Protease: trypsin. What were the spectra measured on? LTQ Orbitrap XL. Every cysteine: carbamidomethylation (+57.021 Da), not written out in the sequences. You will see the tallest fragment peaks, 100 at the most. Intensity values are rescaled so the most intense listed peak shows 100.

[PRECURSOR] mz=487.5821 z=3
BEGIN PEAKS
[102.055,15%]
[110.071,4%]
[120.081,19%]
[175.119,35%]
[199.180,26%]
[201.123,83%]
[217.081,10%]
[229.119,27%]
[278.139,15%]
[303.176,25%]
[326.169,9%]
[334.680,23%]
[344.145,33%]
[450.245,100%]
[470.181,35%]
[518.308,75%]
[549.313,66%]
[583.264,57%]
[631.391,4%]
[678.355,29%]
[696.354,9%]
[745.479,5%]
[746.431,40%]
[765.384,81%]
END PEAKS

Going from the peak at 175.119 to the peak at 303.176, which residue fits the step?
Subtraction gives 128.057, which matches the residue mass of glutamine (Q) (128.059).

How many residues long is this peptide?
Length: 12 residues.

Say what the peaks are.
175.119  y1 +R
303.176  y2 +Q
450.245  y3 +F
549.313  y4 +V
678.355  y5 +E
765.384  y6 +S
470.181  b4
583.264  b5 +L
696.354  b6 +L
201.123  internal LS
217.081  internal SE
229.119  internal EV
102.055  imm(E)
110.071  imm(H)
120.081  imm(F)

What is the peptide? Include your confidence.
{"SMHNLLSEVFQR": "99%"}

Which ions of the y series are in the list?
y1, y2, y3, y4, y5 and y6.

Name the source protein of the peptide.
Dienelactone hydrolase family protein (PP_4178, Q88FC0), residues 230 to 241.

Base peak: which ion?
The m/z 450.245 peak is y3, meaning the last 3 residues (FQR), charge 1+.